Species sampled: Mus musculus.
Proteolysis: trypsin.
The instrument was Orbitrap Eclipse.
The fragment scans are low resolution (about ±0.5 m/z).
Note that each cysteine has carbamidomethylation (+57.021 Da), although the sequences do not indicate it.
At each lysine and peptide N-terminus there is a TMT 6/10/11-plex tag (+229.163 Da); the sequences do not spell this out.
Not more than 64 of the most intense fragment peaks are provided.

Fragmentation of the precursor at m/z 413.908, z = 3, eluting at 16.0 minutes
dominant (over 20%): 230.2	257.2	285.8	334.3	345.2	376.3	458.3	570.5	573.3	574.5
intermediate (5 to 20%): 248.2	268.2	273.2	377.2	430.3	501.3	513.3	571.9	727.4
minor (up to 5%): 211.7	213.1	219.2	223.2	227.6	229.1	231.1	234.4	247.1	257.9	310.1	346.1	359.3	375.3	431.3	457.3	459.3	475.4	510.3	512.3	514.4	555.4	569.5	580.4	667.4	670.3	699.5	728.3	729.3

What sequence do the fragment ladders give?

Precursor (3+) at m/z 413.908: neutral mass 1238.702 Da.

y fragments, read from the C-terminus, starting with one water and one proton (19.018):
y1 376.3: +357.3 = K(+229.16)
y2 513.3: +137.0 = H
y3 570.5: +57.2 = G
y4 667.4: +96.9 = P
Last y ion to MH+: 572.3 = an unresolved gap

Series: b; read from: N-terminus; start: a proton (1.007):
b1 345.2: +344.2 = D with the terminal +229.16
b2 458.3: +113.1 = L/I
b3 573.3: +115.0 = D
b4 670.3: +97.0 = P
b5 727.4: +57.1 = G
From the last b ion to the whole peptide (MH+, less water): 494.3 = a mass that would fit H + K(+229.16)

So the match is DLDPGHK, and its mass works out to 1238.702 Da. The steps do not tell L from I, so the letters chosen there are not shown by the ladders.

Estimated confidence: 99%
Matched peaks: 573.3 = b3 | 376.3 = y1 | 257.2 = y2 2+ | 345.2 = b1 | 285.8 = y3 2+ | 570.5 = y3 | 334.3 = y4 2+ | 458.3 = b2 | 574.5 = b3 iso1 | 513.3 = y2 | 430.3 = a2 | 377.2 = y1 iso1 | 727.4 = b5 | 670.3 = b4 | 359.3 = y1-NH3 | 459.3 = b2 iso1 | 667.4 = y4 | 514.4 = y2 iso1 | 555.4 = b3-H2O | 728.3 = b5 iso1